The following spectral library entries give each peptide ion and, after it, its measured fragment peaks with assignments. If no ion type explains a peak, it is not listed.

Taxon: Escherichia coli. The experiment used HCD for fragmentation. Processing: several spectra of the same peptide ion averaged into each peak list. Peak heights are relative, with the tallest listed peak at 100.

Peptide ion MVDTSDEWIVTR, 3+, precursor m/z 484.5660
102.0554	16% imm. E
104.0533	15% imm. M
159.0915	98% imm. W
171.0762	4% internal-TS-H2O
173.1283	5% internal-VT-CO
175.1188	40% y1+
185.1648	11% internal-IV-CO
187.1074	6% internal-VD-CO
189.0869	9% internal-TS
199.0712	5% internal-DT-H2O
201.1234	9% internal-VT
203.0661	4% internal-SD
203.1210	41% a2+
213.1597	6% internal-IV
215.1027	5% internal-VD
217.0817	13% internal-DT
231.1157	15% b2+
245.0765	6% internal-DE
259.1397	14% y2-NH3+
276.1663	26% y2+
329.1886	5% y5-NH3++
332.1083	6% internal-SDE
346.1430	8% b3+
358.2085	5% y3-NH3+
375.2347	100% y3+
419.1405	6% internal-DTSD
447.1899	4% b4+
488.3185	75% y4+
649.2476	4% b6+
674.3974	21% y5+
778.2902	4% b7+
803.4381	5% y6+
1005.4977	4% y8+
Probability: 99%

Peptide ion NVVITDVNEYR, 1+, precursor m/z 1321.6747
112.0874	4% imm. R-NH3
136.0759	1% imm. Y
175.1187	44% y1+
185.1667	1% internal-VI-CO
186.1245	6% a2+
213.1604	2% internal-VI
214.1183	17% b2+
244.0946	2% internal-NE
313.1866	26% b3+
338.1814	45% y2+
407.1559	2% internal-NEY
426.2718	7% b4+
430.1982	1% internal-TDVN
458.1889	1% internal-DVNE
467.2288	5% y3+
527.3199	4% b5+
581.2653	8% y4+
624.3368	2% b6-H2O+
625.3210	2% b6-NH3+
642.3455	9% b6+
663.3148	1% y5-NH3+
680.3351	100% y5+
713.4175	1% a7+
741.4158	5% b7+
778.3412	4% y6-NH3+
795.3674	6% y6+
896.4174	4% y7+
984.5022	5% b9+
1009.4886	1% y8+
1303.6550	12% precursor-H2O+
1304.6455	52% precursor-NH3+
Probability: 99%

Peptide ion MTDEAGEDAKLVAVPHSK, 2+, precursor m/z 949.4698
205.1007	4% a2+
207.1242	6% internal-PH-CO
217.0821	3% internal-TD
225.0981	2% internal-HS
233.0955	4% b2+
234.1450	11% y2+
235.1192	31% internal-PH
322.1511	6% internal-PHS
330.1123	3% b3-H2O+
346.1246	4% internal-TDE
348.1225	7% b3+
353.1933	3% y3-H2O+
371.2041	11% y3+
417.1618	5% internal-TDEA
449.1707	3% a4+
450.2461	16% y4-H2O+
468.2568	100% y4+
477.1653	7% b4+
530.1919	2% b5-H2O+
548.2027	5% b5+
567.3258	9% y5+
638.3619	16% y6+
675.8730	4% y13++
711.3911	6% y14++
734.2659	3% b7+
737.4312	10% y7+
766.9082	2% y15-H2O++
775.9127	6% y15++
832.9015	3% b16++
833.4192	7% y16++
849.2921	6% b8+
850.5155	10% y8+
876.4210	3% b17++
883.9494	4% y17++
902.3193	2% b9-H2O+
920.3299	5% b9+
940.4675	10% precursor-H2O++
978.6110	6% y9+
1048.4253	3% b10+
1049.6458	9% y10+
1143.4984	3% b11-H2O+
1161.5099	8% b11+
1164.6755	7% y11+
1260.5800	9% b12+
1293.7141	3% y12+
1331.6169	8% b13+
1350.7384	12% y13+
1412.6710	3% b14-H2O+
1421.7740	6% y14+
1430.6847	21% b14+
Probability: 99%

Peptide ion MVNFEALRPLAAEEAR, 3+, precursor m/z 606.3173
175.1190	16% y1+
183.1493	3% internal-PL-CO
186.1237	2% internal-VN-CO
203.1213	100% a2+
211.1444	2% internal-PL
214.1186	5% internal-VN
229.1299	2% y2-NH3+
231.1161	23% b2+
234.1236	11% internal-NF-CO
246.1561	31% y2+
249.1229	18% internal-FE-CO
262.1184	6% internal-NF
277.1183	8% internal-FE
341.2279	2% internal-ALR
345.1586	12% b3+
375.1980	6% y3+
391.1612	4% internal-NFE
462.1989	2% internal-NFEA
506.7797	4% y9++
563.3222	5% y10++
575.2780	3% y5+
598.8409	23% y11++
646.3149	3% y6+
654.3579	2% y12-H2O++
663.3628	27% y12++
736.8961	27% y13++
784.9154	1% y14-H2O++
785.4058	12% y14-NH3++
793.9182	89% y14++
834.9377	3% y15-NH3++
843.4529	19% y15++
856.4525	19% y8+
995.5305	3% y9-NH3+
Probability: 99%